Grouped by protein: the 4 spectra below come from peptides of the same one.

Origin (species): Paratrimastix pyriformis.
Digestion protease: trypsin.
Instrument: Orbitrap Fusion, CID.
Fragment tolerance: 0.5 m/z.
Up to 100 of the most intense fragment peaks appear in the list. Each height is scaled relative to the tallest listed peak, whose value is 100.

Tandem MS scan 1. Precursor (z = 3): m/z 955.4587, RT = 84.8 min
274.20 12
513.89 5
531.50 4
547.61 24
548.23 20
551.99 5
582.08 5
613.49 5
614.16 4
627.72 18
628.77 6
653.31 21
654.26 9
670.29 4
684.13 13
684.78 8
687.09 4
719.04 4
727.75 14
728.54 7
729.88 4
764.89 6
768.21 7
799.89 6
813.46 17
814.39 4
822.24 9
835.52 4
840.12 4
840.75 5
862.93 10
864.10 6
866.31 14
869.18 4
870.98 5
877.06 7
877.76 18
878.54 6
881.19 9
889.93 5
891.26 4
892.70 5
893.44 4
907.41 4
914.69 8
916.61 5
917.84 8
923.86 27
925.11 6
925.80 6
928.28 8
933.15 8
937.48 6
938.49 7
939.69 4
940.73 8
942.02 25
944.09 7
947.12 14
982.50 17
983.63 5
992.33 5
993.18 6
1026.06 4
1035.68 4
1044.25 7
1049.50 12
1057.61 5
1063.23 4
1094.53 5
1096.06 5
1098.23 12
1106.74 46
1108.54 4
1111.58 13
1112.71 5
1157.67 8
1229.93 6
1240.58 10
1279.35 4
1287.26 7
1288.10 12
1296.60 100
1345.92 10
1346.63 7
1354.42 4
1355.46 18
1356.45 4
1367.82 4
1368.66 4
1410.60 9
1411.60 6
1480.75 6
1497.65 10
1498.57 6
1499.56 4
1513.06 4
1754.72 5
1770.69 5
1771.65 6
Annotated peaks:
274.20	y2
627.72	b6^2
653.31	y5
654.26	y5 M+1
684.78	b7^2
727.75	b8^2
813.46	b10^2
877.76	b11^2
933.15	b12-H2O^2
942.02	b12^2
982.50	y8
983.63	y8 M+1
1049.50	b14^2
1106.74	b15^2
1111.58	y9
1112.71	y9 M+1
1345.92	b19^2
1367.82	b7
1368.66	b7 M+1
1410.60	y12
1411.60	y12 M+1
1497.65	y13
1498.57	y13 M+1
Best candidate: [TMT6plex]-K[TMT6plex]MTC[Carbamidomethyl]DC[Carbamidomethyl]LSGNQETLDTYDVR (secure)

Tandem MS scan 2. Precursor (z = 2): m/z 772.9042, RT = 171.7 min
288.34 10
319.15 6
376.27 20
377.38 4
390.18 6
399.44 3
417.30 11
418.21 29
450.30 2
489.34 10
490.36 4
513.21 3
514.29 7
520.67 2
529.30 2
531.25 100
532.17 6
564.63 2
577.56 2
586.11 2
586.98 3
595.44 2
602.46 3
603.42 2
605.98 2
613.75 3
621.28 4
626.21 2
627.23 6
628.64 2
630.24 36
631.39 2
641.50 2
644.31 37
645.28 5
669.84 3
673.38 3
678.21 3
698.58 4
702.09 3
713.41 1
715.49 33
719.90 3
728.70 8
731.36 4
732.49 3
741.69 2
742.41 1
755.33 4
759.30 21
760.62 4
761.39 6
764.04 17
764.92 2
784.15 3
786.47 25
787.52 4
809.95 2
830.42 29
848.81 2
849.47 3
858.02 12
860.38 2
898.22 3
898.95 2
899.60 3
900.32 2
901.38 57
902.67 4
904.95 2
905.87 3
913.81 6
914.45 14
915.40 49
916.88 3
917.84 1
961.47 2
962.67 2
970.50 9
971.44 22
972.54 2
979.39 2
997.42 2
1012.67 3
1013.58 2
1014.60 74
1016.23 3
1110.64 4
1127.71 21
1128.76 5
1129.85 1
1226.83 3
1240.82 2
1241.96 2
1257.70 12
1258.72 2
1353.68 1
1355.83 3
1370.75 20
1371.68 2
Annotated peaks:
288.34	y2
319.15	b2
390.18	a3
417.30	y3
418.21	b3
531.25	b4 or y4
630.24	b5
631.39	b5 M+1
644.31	y5
645.28	y5 M+1
715.49	y6
731.36	a6
759.30	b6
764.04	prec-H2O^2
786.47	y7
787.52	y7 M+1
830.42	b7
901.38	b8
915.40	y8
1014.60	y9
1127.71	y10
1128.76	y10 M+1
1226.83	y11
1257.70	b11
1258.72	b11 M+1
1355.83	y12
1370.75	b12
1371.68	b12 M+1
Best candidate: [Acetyl]-M[Oxidation]EVLVEAALNELR (secure)

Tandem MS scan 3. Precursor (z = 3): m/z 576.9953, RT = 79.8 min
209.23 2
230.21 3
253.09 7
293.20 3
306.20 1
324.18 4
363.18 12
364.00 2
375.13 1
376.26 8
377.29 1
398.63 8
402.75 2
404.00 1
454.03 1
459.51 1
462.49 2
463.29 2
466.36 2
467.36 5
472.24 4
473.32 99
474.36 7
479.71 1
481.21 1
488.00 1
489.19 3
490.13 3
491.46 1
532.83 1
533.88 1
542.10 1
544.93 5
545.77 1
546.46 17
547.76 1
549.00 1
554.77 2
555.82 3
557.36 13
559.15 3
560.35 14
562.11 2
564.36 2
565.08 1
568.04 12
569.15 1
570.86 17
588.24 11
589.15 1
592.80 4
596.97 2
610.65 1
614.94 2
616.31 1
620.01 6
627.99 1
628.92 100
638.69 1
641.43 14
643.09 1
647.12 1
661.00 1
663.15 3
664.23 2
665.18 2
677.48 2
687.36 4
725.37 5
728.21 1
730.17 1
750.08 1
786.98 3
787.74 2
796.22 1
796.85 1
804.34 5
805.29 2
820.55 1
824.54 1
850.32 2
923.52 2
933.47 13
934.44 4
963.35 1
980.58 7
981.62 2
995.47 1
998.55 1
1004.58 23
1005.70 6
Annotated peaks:
363.18	y4^2
376.26	y1
377.29	y1 M+1
398.63	y5^2
402.75	b5^2
467.36	b6^2
473.32	y2
474.36	y2 M+1
544.93	y7^2
588.24	y3
589.15	y3 M+1
628.92	b9^2
641.43	b4
725.37	y4
804.34	b5
805.29	b5 M+1
933.47	b6
934.44	b6 M+1
1004.58	b7
1005.70	b7 M+1
Best candidate: [TMT6plex]-LNLAYEAHDPK[TMT6plex] (secure)

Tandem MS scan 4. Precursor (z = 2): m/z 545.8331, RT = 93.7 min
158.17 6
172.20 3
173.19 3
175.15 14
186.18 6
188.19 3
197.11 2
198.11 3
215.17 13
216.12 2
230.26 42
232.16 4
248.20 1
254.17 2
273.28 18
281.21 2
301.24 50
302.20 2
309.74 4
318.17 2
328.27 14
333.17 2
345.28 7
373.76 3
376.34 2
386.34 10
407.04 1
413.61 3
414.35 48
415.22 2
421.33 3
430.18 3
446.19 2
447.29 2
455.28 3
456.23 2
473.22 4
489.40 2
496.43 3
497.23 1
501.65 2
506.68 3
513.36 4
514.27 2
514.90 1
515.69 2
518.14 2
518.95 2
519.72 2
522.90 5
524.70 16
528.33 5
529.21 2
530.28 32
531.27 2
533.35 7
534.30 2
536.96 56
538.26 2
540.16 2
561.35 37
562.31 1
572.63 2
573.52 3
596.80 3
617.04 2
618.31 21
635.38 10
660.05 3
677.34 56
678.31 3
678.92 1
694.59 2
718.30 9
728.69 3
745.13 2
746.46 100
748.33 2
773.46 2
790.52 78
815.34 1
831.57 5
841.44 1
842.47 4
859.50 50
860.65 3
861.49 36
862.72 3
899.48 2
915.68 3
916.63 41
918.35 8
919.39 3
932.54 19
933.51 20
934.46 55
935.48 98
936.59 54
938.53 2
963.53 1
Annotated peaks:
158.17	y1-NH3
175.15	y1
215.17	y2-NH3
232.16	y2
273.28	a1
301.24	b1
328.27	y3-NH3
345.28	y3
386.34	a2
414.35	b2
415.22	b2 M+1
455.28	y4-H2O
473.22	y4
513.36	y5-NH3
514.27	y5-NH3 M+1
530.28	y5
531.27	y5 M+1
533.35	a3
536.96	prec-H2O^2
561.35	b3
562.31	b3 M+1
618.31	b4
677.34	y6
678.31	y6 M+1
746.46	b5
790.52	y7
831.57	a6
842.47	b6-NH3
859.50	b6
860.65	b6 M+1
899.48	b7-NH3
916.63	b7
Best candidate: [TMT6plex]-ALFGQLGR (secure)

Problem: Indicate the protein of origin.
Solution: arginine--tRNA ligase (PAPYR_3916, A0ABQ8UKX4).

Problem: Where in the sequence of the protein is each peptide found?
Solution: MEVLVEAALNELR (1-13), ALFGQLGR (14-21), LNLAYEAHDPK (291-301), KMTCDCLSGNQETLDTYDVR (308-327).

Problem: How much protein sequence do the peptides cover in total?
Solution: Out of 729 residues, 52; that is 7%.